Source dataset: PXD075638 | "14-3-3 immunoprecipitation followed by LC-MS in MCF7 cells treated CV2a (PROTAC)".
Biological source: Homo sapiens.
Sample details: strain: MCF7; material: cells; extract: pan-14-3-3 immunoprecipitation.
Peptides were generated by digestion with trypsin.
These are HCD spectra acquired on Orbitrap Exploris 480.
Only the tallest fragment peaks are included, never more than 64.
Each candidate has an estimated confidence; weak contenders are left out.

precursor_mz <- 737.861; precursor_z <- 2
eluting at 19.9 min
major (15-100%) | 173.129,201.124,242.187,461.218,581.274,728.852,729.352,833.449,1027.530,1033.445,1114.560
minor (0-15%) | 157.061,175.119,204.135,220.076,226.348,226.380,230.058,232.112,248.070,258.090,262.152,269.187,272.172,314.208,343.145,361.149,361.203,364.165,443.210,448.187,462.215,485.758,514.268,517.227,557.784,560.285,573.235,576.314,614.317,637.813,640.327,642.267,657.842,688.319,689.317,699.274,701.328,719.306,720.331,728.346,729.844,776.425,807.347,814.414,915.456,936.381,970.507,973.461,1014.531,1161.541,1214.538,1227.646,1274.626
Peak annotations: y8 (833.449); precursor-H2O^2 13C (729.352); y11 (1114.560); y10 (1027.530); precursor-H2O^2 (728.852); y9 (970.507); b2 (248.070); y11^2 (557.784); b3-H2O (343.145); y9^2 (485.758); y7 (776.425); b6 (642.267); y1 (175.119); y2 (262.152); b2-H2O (230.058); a2 (220.076); y13^2 (657.842); y12 (1227.646); y10^2 (514.268); y5 (576.314); b4 (448.187)
Match: C(cam)SISGHGSLNSISR, probability 99%
Modifications: carbamidomethylation on C1
Matched intensity: 35%
Backbone bonds with an ion: 10 of 13
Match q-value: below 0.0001
Source protein: SLIT-ROBO Rho GTPase-activating protein 2 (SRGAP2, O75044)
Protein's organism: Homo sapiens
Order taken from the database: S8-L9, N10-I12
Apparently also in the isolation window: TVIKPESC(cam)VPC(cam)GK (2+), giving b2 (201.124); y2 (204.135); b3 (314.208); y3 (364.165); y4 (461.218); y5 (560.285); y7 (807.347); b8 (915.456); b9 (1014.531); y9 (1033.445); y10 (1161.541); y11 (1274.626)